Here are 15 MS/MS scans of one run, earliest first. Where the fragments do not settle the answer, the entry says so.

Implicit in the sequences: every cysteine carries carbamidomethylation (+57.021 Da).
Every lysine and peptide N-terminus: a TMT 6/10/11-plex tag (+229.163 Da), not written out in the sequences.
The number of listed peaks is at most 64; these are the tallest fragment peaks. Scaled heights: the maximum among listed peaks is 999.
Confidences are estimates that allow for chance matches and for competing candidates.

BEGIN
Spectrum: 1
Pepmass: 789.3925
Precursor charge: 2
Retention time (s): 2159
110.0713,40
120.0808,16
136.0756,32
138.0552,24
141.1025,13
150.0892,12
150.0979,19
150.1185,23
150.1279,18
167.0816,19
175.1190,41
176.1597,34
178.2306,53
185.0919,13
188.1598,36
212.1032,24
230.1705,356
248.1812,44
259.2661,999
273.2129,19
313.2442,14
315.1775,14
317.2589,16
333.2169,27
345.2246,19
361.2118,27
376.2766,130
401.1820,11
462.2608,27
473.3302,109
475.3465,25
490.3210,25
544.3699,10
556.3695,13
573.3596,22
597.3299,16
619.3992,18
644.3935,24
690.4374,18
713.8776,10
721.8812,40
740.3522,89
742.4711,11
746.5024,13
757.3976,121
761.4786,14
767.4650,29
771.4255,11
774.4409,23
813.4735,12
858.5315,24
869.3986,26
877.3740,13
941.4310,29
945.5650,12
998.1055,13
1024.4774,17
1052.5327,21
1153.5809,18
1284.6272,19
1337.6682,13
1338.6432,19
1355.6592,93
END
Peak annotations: 376.28 y1+ +K | 490.32 y2+ +N | 361.21 b1+ +M | 462.26 b2+ +T | 740.35 b4+ +YD | 869.40 b5+ +E | 573.36 y3-CH4SO+ | 644.39 y4-CH4SO+ | 333.22 a1+ | 597.33 a3+ | 136.08 imm. Y | 230.17 whole tag
Candidate: MTYDEAM(+15.99)NK with an M+1 precursor (0.80); alternatively something else (0.20)

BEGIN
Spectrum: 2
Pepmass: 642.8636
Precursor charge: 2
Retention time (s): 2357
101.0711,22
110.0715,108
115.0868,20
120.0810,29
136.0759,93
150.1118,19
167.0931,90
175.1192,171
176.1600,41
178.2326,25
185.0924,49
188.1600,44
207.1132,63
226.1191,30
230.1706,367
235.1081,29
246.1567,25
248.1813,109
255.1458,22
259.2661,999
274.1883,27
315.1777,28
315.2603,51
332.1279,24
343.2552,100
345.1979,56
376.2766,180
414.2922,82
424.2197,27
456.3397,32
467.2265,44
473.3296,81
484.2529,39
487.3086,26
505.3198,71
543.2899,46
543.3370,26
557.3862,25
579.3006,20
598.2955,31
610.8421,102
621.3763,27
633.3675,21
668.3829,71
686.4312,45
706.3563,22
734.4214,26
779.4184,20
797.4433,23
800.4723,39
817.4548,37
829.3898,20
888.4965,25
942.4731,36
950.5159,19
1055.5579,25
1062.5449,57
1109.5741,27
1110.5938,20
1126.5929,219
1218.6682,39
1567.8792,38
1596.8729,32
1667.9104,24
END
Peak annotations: 175.12 y1+ +R | 484.25 y4+ +PPD | 598.30 y5+ +N | 343.26 b1+ +L | 456.34 b2+ +I | 557.39 b3+ +T | 686.43 b4+ +E | 800.47 b5+ +N | 467.23 y4-NH3+ | 315.26 a1+ | 230.17 whole tag
Candidate: LITENPPDR with an M+1 precursor (0.80); alternatively something else (0.20)

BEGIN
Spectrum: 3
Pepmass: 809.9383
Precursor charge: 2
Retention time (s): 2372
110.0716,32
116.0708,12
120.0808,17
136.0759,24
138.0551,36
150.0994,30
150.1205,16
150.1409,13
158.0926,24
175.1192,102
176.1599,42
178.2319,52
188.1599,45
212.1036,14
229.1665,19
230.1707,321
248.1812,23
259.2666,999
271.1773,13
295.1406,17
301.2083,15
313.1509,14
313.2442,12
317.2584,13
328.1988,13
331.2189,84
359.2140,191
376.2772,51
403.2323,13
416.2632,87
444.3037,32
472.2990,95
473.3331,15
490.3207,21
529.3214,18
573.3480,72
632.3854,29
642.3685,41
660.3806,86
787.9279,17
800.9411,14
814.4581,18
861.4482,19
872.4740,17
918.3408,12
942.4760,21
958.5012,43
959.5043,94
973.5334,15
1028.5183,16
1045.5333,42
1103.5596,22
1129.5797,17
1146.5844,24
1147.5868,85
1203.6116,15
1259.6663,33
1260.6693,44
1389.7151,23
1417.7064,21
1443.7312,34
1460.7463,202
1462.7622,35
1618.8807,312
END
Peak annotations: 175.12 y1+ +R | 416.26 y4+ +AGL | 861.45 y9+ | 958.50 y10+ +P | 1045.53 y11+ +S | 1146.58 y12+ +T | 1259.67 y13+ +I | 359.21 b1+ +E | 472.30 b2+ +I | 573.35 b3+ +T | 660.38 b4+ +S | 814.46 b6+ +PG | 158.09 y1-NH3+ | 271.18 y2-NH3+ | 328.20 y3-NH3+ | 642.37 b4-H2O+ | 331.22 a1+ | 444.30 a2+ | 632.39 a4+ | 212.10 int(PGG) | 313.15 int(PGGT) | 230.17 whole tag | 959.50 y10+ isotope | 1147.59 y12+ isotope | 1260.67 y13+ isotope
Candidate: EITSPGGTTEAGLR with an M+1 precursor (0.99)

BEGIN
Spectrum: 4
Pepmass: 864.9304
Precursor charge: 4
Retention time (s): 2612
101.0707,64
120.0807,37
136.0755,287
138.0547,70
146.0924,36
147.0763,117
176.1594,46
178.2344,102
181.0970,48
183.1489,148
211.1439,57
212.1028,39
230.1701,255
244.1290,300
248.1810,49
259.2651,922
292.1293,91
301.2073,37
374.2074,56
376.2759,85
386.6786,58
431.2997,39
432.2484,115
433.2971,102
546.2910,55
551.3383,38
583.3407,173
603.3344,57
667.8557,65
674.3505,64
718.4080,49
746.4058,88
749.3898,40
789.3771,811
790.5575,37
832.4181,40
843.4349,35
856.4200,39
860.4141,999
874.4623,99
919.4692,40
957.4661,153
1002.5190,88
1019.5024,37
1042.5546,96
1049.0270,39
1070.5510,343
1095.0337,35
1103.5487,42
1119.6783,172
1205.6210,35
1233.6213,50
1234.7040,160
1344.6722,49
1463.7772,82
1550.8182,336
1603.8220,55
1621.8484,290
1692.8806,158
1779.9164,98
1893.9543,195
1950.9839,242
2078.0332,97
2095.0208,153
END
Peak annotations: 376.28 y1+ +K | 433.30 y2+ +G | 790.56 y3+ +K | 431.30 y4++ +A | 1119.68 y6+ +EE | 1234.70 y7+ +D | 1463.78 y9+ +ND | 1550.82 y10+ +S | 1621.85 y11+ +A | 1692.88 y12+ +A | 1779.92 y13+ +S | 1893.95 y15+ +GG | 1950.98 y16+ +G | 1019.50 y17++ +S | 2095.02 y18+ +G | 301.21 b1+ +A | 432.25 b2+ +M | 546.29 b3+ +N | 674.35 b4+ +Q | 789.38 b5+ +D | 860.41 b6+ +A | 957.47 b7+ +P | 1070.55 b8+ +I | 1233.62 b9+ +Y | 551.34 y6-H2O++ | 1603.82 y11-H2O+ | 832.42 a6+ | 1042.55 a8+ | 1205.62 a9+ | 183.15 int(PI-CO) | 211.14 int(PI) | 292.13 int(YQ) | 374.21 int(PIY) | 101.07 imm. Q | 136.08 imm. Y | 230.17 whole tag
Candidate: AMNQDAPIYQGSGGGSAASNDDEEAKGK with an M+1 precursor (0.98)

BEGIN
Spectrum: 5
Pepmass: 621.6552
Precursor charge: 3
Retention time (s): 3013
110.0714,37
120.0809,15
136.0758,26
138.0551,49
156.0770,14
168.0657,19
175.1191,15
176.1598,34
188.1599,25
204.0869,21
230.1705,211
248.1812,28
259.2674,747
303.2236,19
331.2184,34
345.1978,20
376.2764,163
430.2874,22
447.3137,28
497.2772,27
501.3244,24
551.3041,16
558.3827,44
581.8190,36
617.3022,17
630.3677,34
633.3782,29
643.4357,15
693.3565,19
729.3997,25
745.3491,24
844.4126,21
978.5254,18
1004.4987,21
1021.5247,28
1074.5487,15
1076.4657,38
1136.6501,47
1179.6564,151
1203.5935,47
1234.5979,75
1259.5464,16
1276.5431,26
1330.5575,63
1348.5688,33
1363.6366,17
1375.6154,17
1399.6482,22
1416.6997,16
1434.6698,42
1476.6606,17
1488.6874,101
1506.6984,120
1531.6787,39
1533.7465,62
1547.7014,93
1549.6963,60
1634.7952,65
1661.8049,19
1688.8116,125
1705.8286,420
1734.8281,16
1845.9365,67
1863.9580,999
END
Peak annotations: 376.28 y1+ +K | 633.38 y4+ +AAD | 617.30 y9++ | 331.22 b1+ +T | 430.29 b2+ +V | 501.32 b3+ +A | 630.37 b4+ +E | 303.22 a1+ | 120.08 imm. F | 230.17 whole tag
Candidate: TVAESFSQEAADK + a sodium ion in place of a proton (+21.982 Da) (site open) (0.40); alternatively something else (0.60)

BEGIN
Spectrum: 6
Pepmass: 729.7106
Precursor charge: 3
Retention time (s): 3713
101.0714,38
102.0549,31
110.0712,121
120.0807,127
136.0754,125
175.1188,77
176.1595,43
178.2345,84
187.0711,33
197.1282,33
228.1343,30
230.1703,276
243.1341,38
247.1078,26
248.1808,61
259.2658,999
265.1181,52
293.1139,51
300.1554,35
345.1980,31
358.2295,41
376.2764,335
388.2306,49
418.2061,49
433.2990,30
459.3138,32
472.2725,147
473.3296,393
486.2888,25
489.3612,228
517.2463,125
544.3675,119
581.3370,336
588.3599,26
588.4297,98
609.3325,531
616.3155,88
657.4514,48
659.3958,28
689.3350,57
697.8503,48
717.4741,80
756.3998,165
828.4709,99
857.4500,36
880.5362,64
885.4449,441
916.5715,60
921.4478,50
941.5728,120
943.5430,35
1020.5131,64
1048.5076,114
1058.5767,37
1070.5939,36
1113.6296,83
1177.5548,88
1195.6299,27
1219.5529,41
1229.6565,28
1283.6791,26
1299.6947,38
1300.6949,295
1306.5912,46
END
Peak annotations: 376.28 y1+ +K | 489.36 y2+ +L | 588.43 y3+ +V | 717.47 y4+ +E | 880.54 y5+ +Y | 358.23 b1+ +Q | 472.27 b2+ +N | 609.33 b3+ +H | 756.40 b4+ +F | 885.44 b5+ +E | 1048.51 b6+ +Y | 1177.55 b7+ +E | 1306.59 b8+ +E | 1283.68 y8-H2O+ | 581.34 a3+ | 857.45 a5+ | 1020.51 a6+ | 265.12 int(EY-CO) | 293.11 int(EY) | 101.07 imm. Q | 102.05 imm. E | 110.07 imm. H | 120.08 imm. F | 136.08 imm. Y | 230.17 whole tag
Candidate: QNHFEYEEYEVLK with an M+1 precursor (0.99)

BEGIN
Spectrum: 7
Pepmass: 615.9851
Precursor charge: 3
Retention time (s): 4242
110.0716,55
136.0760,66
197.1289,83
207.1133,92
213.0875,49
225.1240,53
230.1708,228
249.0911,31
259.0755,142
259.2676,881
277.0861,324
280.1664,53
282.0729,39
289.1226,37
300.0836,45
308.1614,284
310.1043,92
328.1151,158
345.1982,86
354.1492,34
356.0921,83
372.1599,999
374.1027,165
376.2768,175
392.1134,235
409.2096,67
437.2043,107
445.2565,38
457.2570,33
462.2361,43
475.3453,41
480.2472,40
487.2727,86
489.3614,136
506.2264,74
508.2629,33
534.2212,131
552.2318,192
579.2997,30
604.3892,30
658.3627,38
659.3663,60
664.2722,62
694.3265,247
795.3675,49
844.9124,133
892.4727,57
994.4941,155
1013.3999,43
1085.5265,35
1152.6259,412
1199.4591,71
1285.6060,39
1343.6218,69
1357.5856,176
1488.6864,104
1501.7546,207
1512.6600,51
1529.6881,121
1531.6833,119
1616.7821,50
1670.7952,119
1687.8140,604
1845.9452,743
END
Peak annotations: 376.28 y1+ +K | 489.36 y2+ +L | 604.39 y3+ +D | 892.47 y5+ +HE(+21.98) | 1152.63 y7+ +FL | 1501.75 y10+ +YAD | 345.20 b1+ +D | 508.26 b2+ +Y | 579.30 b3+ +A | 694.33 b4+ +D | 1357.59 b9+ | 1845.95 precursor+ | 110.07 imm. H | 136.08 imm. Y | 230.17 whole tag
Candidate: DYADFLHEDLK with a sodium ion in place of a proton (+21.982 Da) (unlocalised) (0.90)

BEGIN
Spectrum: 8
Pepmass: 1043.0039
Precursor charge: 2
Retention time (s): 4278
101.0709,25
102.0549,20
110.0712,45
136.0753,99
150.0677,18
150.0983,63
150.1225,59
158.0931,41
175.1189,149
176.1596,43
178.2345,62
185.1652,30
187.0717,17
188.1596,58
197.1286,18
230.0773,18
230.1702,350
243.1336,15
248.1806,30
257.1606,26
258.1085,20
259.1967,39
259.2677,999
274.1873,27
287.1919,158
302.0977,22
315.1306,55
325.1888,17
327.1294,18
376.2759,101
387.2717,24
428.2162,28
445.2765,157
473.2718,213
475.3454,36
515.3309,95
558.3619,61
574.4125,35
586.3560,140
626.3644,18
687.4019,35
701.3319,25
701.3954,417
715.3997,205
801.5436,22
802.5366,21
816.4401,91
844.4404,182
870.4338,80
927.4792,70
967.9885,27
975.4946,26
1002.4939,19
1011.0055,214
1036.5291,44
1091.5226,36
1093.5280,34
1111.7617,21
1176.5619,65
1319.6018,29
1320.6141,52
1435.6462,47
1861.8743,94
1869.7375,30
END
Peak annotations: 175.12 y1+ +R | 274.19 y2+ +V | 387.27 y3+ +L | 515.33 y4+ +Q | 701.40 y6+ +GE | 1093.53 y9+ +YND | 287.19 b1+ +G | 473.27 b2+ +W | 586.36 b3+ +L | 715.40 b4+ +E | 844.44 b5+ +E | 158.09 y1-NH3+ | 257.16 y2-NH3+ | 626.36 y5-H2O+ | 1176.56 y10-CH4SO+ | 927.48 b6-CH4SO+ | 259.20 a1+ | 445.28 a2+ | 558.36 a3+ | 687.40 a4+ | 816.44 a5+ | 302.10 int(DGE) | 315.13 int(GEQ) | 428.22 int(GEQL) | 101.07 imm. Q | 102.05 imm. E | 136.08 imm. Y | 230.17 whole tag
Candidate: GWLEEM(+15.99)YNDGEQLVR with an M+1 precursor (0.99)

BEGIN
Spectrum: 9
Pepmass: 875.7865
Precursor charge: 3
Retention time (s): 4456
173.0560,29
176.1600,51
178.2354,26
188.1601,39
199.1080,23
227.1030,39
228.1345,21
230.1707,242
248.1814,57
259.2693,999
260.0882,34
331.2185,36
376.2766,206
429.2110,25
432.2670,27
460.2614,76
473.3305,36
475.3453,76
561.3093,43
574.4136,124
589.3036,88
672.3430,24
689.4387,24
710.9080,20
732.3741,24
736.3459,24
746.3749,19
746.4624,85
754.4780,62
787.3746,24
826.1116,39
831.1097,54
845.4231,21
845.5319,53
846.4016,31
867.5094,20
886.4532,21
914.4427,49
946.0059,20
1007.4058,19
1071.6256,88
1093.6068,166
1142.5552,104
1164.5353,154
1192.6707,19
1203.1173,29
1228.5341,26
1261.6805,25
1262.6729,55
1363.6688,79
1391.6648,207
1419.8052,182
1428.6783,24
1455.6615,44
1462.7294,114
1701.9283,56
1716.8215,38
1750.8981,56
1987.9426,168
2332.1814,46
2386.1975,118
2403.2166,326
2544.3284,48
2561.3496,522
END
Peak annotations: 376.28 y1+ +K | 475.35 y2+ +V | 574.41 y3+ +V | 689.44 y4+ +D | 746.46 y5+ +G | 845.53 y6+ +V | 1093.61 y8+ +PE(+21.98) | 1192.67 y9+ +V | 1419.81 y11+ +VQ | 331.22 b1+ +T | 460.26 b2+ +E | 589.30 b3+ +E | 736.35 b4+ +M(+15.99) | 672.34 b4-CH4SO+ | 914.44 b6-CH4SO+ | 1142.56 b8-CH4SO+ | 1716.82 b13-CH4SO+ | 1987.94 b16-CH4SO+ | 432.27 a2+ | 561.31 a3+ | 230.17 whole tag
Candidate: TEEM(+15.99)NQIDVQVPEVGDVVK, carrying a sodium ion in place of a proton (+21.982 Da) at an undetermined site (0.90)

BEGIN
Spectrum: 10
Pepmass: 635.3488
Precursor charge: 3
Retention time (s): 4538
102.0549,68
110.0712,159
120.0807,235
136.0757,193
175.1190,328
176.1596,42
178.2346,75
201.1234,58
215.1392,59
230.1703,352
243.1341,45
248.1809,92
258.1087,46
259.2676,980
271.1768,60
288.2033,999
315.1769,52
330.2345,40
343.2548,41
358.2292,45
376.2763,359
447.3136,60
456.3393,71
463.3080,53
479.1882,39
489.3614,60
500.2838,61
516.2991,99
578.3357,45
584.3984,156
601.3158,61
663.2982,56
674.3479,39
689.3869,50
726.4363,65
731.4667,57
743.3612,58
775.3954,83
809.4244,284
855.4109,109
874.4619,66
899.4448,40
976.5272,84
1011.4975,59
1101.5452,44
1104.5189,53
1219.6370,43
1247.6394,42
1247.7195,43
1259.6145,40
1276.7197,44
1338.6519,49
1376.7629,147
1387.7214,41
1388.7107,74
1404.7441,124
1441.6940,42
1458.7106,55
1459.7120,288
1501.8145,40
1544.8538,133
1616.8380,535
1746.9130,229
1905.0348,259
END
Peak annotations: 175.12 y1+ +R | 288.20 y2+ +I | 500.28 y4+ +PD | 358.23 b1+ +Q | 516.30 b3+ +GT | 726.44 b5+ +PL | 976.53 b7+ +VE(+21.98) | 1501.81 b12+ | 1616.84 b13+ +D | 271.18 y2-NH3+ | 1387.72 b11-NH3+ | 330.23 a1+ | 102.05 imm. E | 230.17 whole tag
Candidate: QGTPLVEIVSEPDIR, carrying a sodium ion in place of a proton (+21.982 Da) at an undetermined site (0.90)

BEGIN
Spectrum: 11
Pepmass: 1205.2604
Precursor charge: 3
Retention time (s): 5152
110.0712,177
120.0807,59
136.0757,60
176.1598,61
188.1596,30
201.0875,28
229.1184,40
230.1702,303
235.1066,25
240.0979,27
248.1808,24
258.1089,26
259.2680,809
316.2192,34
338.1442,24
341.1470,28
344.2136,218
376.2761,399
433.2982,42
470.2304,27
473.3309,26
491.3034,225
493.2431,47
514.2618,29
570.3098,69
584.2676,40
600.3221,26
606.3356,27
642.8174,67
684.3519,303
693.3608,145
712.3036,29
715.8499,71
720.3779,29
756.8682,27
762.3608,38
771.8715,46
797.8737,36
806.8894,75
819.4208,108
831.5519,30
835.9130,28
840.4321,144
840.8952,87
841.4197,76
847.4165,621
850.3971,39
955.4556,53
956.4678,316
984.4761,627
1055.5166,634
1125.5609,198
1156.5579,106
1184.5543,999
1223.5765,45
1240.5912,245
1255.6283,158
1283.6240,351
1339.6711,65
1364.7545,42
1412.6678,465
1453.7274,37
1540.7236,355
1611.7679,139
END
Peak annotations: 376.28 y1+ +K | 491.30 y2+ +D | 606.34 y3+ +D | 693.36 y4+ +S | 840.43 y5+ +F | 955.46 y6+ +D | 1125.56 y8+ +GL | 1240.59 y9+ +D | 1339.67 y10+ +V | 344.21 b1+ +N | 570.31 b3+ +PE | 684.35 b4+ +N | 847.42 b5+ +Y | 984.48 b6+ +H | 1055.52 b7+ +A | 1184.55 b8+ +E | 1283.62 b9+ +V | 1412.67 b10+ +E | 1540.72 b11+ +Q | 1611.77 b12+ +A | 1156.56 y20-NH3++ | 584.27 b8-NH3++ | 797.87 b12-NH3++ | 840.90 b13-H2O++ | 316.22 a1+ | 819.42 a5+ | 1255.63 a9+ | 201.09 int(AE) | 229.12 int(EV) | 235.11 int(SF) | 240.10 int(EQ-H2O) | 258.11 int(EQ) | 338.14 int(HAE) | 341.15 int(PEN) | 712.30 int(PENYHA) | 110.07 imm. H | 120.08 imm. F | 136.08 imm. Y | 230.17 whole tag
Candidate: NPENYHAEVEQASFGTGVLVDGLDFSDDK with an M+2 precursor (0.98)

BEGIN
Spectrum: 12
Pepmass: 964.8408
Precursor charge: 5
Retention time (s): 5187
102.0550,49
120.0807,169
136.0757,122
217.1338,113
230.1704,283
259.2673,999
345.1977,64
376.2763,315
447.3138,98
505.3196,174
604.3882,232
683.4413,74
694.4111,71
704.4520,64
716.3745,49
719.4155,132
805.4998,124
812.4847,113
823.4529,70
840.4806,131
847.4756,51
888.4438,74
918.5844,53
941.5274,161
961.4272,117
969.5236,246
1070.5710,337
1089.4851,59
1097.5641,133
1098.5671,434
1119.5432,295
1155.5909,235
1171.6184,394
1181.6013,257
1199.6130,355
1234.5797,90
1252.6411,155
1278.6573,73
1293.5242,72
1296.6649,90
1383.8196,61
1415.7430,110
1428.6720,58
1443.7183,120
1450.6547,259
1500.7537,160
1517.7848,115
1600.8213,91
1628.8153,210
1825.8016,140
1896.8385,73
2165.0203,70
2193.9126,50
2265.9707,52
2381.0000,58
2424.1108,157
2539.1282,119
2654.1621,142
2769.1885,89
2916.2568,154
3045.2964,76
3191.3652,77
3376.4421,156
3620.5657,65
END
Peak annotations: 376.28 y1+ +K | 505.32 y2+ +E | 604.39 y3+ +V | 719.42 y4+ +D | 847.48 y5+ +Q | 1097.56 y7+ +SY | 1234.58 y8+ +D(+21.98) | 1450.65 y10+ +SE | 1825.80 y13+ +PYD | 1896.84 y14+ +A | 2424.11 y18+ | 2539.13 y19+ +D | 2654.16 y20+ +D | 2769.19 y21+ +D | 2916.26 y22+ +F | 3045.30 y23+ +E | 345.20 b1+ +D | 840.48 b5+ | 969.52 b6+ +E | 1098.57 b7+ +E | 1199.61 b8+ +T | 1296.66 b9+ +P | 1500.75 b11+ +FG | 1628.82 b12+ +Q | 888.44 b13++ +F | 694.41 b4-NH3+ | 823.45 b5-NH3+ | 1181.60 b8-H2O+ | 1278.66 b9-H2O+ | 812.48 a5+ | 941.53 a6+ | 1070.57 a7+ | 1171.62 a8+ | 1600.82 a12+ | 961.43 precursor-NH3^5 | 102.06 imm. E | 120.08 imm. F | 136.08 imm. Y | 230.17 whole tag
Candidate: DRPIEEETPFGQFEFDDDEEIRAPYDSEDSYQDVEK + a sodium ion in place of a proton (+21.982 Da) (site open) (0.90)

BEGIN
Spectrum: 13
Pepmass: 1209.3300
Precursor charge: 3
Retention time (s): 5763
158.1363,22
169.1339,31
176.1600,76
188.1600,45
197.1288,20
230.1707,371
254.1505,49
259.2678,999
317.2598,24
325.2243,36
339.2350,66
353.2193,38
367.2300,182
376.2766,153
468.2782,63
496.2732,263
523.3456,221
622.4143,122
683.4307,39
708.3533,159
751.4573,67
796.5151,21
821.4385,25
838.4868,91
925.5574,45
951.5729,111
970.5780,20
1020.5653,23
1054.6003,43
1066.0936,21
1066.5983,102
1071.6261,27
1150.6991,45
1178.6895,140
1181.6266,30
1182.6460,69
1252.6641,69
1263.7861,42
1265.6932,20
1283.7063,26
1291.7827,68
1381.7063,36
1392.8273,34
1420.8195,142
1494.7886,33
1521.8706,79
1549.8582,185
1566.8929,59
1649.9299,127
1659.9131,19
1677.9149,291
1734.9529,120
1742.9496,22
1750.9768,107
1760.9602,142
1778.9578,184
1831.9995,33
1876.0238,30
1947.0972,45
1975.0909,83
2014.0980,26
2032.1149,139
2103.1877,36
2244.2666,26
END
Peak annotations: 376.28 y1+ +K | 523.35 y2+ +F | 622.41 y3+ +V | 751.46 y4+ +E | 838.49 y5+ +S | 951.57 y6+ +L | 1066.60 y7+ +D | 1181.63 y8+ +D | 1252.66 y9+ +A | 1381.71 y10+ +E | 1494.79 y11+ +L | 367.23 b1+ +H | 496.27 b2+ +E | 708.35 b4+ +PD | 821.44 b5+ +L | 1178.69 b6+ +K | 1291.78 b7+ +I | 1420.82 b8+ +E | 1549.86 b9+ +E | 1677.91 b10+ +Q | 1778.96 b11+ +T | 1876.02 b12+ +P | 1975.09 b13+ +V | 2032.11 b14+ +G | 1066.09 b15++ +V | 2244.27 b16+ +L | 1659.91 b10-H2O+ | 1760.96 b11-H2O+ | 2014.10 b14-H2O+ | 339.24 a1+ | 468.28 a2+ | 1150.70 a6+ | 1263.79 a7+ | 1392.83 a8+ | 1521.87 a9+ | 1649.93 a10+ | 1750.98 a11+ | 1947.10 a13+ | 169.13 int(PV-CO) | 197.13 int(PV) | 254.15 int(PVG) | 353.22 int(PVGV) | 683.43 int(PDLK) | 796.52 int(PDLKI) | 925.56 int(PDLKIE) | 230.17 whole tag
Candidate: HEPDLKIEEQTPVGVLEADDLSEVFK with an M+1 precursor (0.99)

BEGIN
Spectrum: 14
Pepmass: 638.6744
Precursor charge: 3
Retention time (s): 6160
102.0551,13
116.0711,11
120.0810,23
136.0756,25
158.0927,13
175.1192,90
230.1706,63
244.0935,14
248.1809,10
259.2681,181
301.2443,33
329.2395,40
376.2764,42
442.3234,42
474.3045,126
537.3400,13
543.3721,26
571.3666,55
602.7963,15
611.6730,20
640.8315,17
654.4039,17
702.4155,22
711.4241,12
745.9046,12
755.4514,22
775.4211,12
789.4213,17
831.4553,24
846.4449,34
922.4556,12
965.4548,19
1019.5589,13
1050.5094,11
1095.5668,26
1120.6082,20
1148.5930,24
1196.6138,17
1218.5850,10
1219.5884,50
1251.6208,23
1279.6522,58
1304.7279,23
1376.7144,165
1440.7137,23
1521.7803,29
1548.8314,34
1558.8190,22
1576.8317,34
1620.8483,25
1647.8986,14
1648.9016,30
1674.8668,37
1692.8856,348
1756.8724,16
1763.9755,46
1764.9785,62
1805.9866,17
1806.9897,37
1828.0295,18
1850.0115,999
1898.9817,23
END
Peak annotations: 175.12 y1+ +R | 474.30 y4+ +LSV | 702.42 y6+ +LD | 831.46 y7+ +E | 1095.57 y9+ +IE(+21.98) | 1196.61 y10+ +T | 329.24 b1+ +V | 442.32 b2+ +L | 571.37 b3+ +E | 1440.71 b10+ | 158.09 y1-NH3+ | 965.45 y8-NH3+ | 1279.65 y11-CH4SO+ | 1521.78 y13-CH4SO+ | 654.40 b4-CH4SO+ | 755.45 b5-CH4SO+ | 1019.56 b7-CH4SO+ | 1376.71 b10-CH4SO+ | 1576.83 b12-CH4SO+ | 301.24 a1+ | 543.37 a3+ | 102.06 imm. E | 230.17 whole tag
Candidate: VLEM(+15.99)TIEELDLSVR with a sodium ion in place of a proton (+21.982 Da); the site is not settled (0.90)

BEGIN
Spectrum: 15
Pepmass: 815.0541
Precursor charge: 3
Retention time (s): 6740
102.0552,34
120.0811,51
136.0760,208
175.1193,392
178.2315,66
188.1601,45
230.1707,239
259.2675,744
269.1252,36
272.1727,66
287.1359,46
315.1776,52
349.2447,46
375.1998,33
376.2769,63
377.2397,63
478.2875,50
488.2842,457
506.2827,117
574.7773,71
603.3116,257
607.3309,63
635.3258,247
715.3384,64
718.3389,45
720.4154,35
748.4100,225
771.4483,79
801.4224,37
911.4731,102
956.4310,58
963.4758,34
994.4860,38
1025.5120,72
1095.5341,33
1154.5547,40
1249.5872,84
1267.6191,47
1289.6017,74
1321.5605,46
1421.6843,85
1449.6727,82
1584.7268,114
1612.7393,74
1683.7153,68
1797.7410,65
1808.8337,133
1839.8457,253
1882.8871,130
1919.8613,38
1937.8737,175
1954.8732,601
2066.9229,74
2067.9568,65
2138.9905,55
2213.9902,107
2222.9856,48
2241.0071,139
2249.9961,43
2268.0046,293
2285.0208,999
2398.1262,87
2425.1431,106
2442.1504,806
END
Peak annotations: 175.12 y1+ +R | 375.20 y3+ +AE | 488.28 y4+ +L | 603.31 y5+ +D | 718.34 y6+ +D | 994.49 y8+ +YI | 1095.53 y9+ +T | 1267.62 y11+ +TA | 1808.83 y15+ | 1937.87 y16+ +E | 2066.92 y17+ +E | 377.24 b1+ +F | 506.28 b2+ +E | 635.33 b3+ +E | 748.41 b4+ +L | 911.47 b5+ +Y | 1025.51 b6+ +N | 1449.67 b10+ | 1612.74 b11+ +Y | 287.14 y2-NH3+ | 1919.86 y16-H2O+ | 349.24 a1+ | 478.29 a2+ | 607.33 a3+ | 720.42 a4+ | 1421.68 a10+ | 102.06 imm. E | 120.08 imm. F | 136.08 imm. Y | 230.17 whole tag
Candidate: FEELYNETATYIDDLAER plus a sodium ion in place of a proton (+21.982 Da), site not determined (0.90)

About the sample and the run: The sample comes from Bacillus subtilis PY79. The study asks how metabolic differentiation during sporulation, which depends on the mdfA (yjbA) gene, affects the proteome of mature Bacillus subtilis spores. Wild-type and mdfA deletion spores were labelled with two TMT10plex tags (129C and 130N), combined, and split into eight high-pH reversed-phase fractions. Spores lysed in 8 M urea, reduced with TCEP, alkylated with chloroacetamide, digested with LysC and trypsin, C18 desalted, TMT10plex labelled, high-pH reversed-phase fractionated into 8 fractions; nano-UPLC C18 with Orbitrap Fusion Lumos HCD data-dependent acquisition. Sample conditions: strain: PY79; material: mature spores; extract: high pH reversed-phase peptide fraction; fraction: 2. The digestion used trypsin.